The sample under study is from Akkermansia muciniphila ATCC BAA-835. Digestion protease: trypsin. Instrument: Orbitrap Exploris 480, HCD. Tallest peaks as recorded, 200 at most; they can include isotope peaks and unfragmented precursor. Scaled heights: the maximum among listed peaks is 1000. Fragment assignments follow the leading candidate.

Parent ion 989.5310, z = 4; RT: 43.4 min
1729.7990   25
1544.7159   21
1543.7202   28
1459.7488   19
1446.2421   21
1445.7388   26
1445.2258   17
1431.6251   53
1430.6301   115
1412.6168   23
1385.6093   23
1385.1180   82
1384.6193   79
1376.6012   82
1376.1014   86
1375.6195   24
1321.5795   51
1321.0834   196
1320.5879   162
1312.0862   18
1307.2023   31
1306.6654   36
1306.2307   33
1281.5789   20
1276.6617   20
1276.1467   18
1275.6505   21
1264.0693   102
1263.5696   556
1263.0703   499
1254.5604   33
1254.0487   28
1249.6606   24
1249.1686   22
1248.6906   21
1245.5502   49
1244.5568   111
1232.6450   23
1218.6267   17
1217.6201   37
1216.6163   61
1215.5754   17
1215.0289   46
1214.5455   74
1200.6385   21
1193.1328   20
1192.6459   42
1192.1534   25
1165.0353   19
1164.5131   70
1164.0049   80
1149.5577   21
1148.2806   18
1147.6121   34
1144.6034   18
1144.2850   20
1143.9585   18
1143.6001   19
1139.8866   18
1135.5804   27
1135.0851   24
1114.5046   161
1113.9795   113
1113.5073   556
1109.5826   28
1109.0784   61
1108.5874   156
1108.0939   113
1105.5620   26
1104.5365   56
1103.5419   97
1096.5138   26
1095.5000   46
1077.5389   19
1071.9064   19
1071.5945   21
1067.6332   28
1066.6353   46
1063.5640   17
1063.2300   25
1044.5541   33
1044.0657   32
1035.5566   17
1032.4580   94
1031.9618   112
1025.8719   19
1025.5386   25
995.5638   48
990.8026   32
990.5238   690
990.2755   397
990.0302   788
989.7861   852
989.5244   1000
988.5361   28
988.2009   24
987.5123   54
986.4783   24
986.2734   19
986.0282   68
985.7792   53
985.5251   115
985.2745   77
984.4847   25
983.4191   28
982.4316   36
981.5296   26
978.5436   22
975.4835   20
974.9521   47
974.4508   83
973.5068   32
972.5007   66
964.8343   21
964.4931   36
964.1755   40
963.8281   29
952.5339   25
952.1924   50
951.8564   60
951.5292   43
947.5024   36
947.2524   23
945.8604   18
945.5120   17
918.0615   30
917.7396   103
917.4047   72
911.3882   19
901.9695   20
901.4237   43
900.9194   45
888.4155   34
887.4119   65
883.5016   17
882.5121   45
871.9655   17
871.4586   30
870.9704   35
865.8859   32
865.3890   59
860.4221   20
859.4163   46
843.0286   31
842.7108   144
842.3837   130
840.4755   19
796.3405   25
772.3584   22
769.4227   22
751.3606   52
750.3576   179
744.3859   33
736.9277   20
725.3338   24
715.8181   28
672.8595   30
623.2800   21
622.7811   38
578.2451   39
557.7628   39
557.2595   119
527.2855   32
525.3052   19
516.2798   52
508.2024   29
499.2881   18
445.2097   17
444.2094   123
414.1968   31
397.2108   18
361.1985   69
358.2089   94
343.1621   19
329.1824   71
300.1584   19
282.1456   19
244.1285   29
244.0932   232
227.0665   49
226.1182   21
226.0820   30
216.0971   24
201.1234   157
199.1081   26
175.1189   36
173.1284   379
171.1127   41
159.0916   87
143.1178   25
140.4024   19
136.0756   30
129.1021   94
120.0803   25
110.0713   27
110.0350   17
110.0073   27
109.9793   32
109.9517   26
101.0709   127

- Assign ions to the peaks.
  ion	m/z
y3+ +PNK	358.21
y5+ +GT	516.28
y7+ +LD	744.39
y8+ +D	859.42
y9+ +I	972.50
y10+ +M	1103.54
y11+ +I	1216.62
y12++ +K	672.86
y13+ +D	1459.75
y16++ +PAI	870.97
y21++	1135.09
y24++ +SGH	1275.65
y27++ +PEI	1445.23
y27+++	963.83
y32+++	1143.60
b2+ +AV	171.11
b3+ +E	300.16
b4+ +N	414.20
b5+ +I	527.29
b7+ +NK	769.42
b8+ +I	882.51
b10+ +IA	1066.64
b19++	987.51
b20++ +L	1044.07
b21++ +Q	1108.09
b23++ +PA	1192.15
b24++ +I	1248.69
b27+++ +DKI	951.53
y1-H2O+	129.10
y2-NH3+	244.13
y8-NH3+	842.38
b3-H2O+	282.15
b9-NH3+	978.54
b10-NH3++	525.31
b20-NH3++	1035.56
b22-H2O++	1147.61
a2+	143.12
a5+	499.29
parent-NH3++++	985.27
parent++++	989.52
Q immonium	101.07
H immonium	110.07
y8+ isotope	860.42
b27+++ isotope	951.86
b27+++ 2nd isotope	952.19
b27+++ 3rd isotope	952.53
y9+ isotope	973.51
parent-NH3++++ isotope	985.53
parent-NH3++++ 2nd isotope	985.78
parent-NH3++++ 3rd isotope	986.03
b10+ isotope	1067.63
y10+ isotope	1104.54
b21++ isotope	1108.59
y21++ isotope	1135.58
b23++ isotope	1192.65
y11+ isotope	1217.62
y11+ 2nd isotope	1218.63
y24++ isotope	1276.15
y27++ isotope	1445.74
y27++ 2nd isotope	1446.24

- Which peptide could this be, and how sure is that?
  AVENINKIIAPEISGHDATLQPAIDKIMIDLDGTPNK (confidence 99%)

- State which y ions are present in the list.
  y3, y5, y7, y8, y9, y10, y11, y12, y13, y16, y21, y24, y27 and y32.

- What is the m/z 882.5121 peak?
  That peak, m/z 882.5121, is b8+: the first 8 residues (AVENINKI), charge 1+.

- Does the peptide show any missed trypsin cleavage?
  Total missed: 2 (after K7 and K26).